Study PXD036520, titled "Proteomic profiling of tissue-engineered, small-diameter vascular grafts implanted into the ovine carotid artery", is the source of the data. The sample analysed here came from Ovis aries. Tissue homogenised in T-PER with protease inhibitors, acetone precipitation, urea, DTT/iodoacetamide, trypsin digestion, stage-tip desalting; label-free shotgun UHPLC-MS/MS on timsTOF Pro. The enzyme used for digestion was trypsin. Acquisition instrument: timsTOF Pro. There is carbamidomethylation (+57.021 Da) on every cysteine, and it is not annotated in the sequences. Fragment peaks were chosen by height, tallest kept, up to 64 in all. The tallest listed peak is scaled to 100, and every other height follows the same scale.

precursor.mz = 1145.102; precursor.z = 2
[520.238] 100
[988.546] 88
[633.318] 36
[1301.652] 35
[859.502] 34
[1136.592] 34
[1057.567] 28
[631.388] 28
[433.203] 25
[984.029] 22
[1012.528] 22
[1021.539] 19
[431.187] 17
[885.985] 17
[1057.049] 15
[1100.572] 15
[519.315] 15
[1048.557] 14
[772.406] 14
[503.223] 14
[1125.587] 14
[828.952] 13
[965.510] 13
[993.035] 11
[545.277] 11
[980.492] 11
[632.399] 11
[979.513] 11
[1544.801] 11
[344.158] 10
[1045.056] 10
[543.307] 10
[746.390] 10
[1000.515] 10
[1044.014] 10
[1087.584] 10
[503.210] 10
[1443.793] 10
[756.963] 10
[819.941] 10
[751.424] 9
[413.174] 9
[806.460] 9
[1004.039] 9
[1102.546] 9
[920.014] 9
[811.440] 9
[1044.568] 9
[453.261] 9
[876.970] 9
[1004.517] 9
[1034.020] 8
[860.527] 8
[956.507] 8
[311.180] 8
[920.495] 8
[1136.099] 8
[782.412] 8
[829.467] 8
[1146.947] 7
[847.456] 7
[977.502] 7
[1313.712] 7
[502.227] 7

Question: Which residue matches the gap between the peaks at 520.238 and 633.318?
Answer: Gap: 113.080 | Match: leucine or isoleucine (L/I) | Residue mass: 113.084

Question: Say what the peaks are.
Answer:
  433.203 y5
  520.238 y6
  633.318 y7
  746.390 y8
  847.456 y9
  1301.652 y13
  631.388 b5
  859.502 b7
  988.546 b8
  1313.712 b11
  772.406 b13 2+
  828.952 b14 2+
  993.035 b17 2+
  1021.539 b18 2+
  1057.049 b19 2+
  1100.572 b20 2+
  502.227 y6-H2O
  503.210 y6-NH3
  819.941 b14-H2O 2+
  876.970 b15-NH3 2+
  920.014 b16-H2O 2+
  920.495 b16-NH3 2+
  984.029 b17-H2O 2+
  1012.528 b18-H2O 2+
  1048.557 b19-NH3 2+
  1136.099 precursor-H2O 2+
  1136.592 precursor-NH3 2+
  344.158 int. SQGA

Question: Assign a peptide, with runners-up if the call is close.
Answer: RFLTIDIEPDIETLLSQGASA - 99%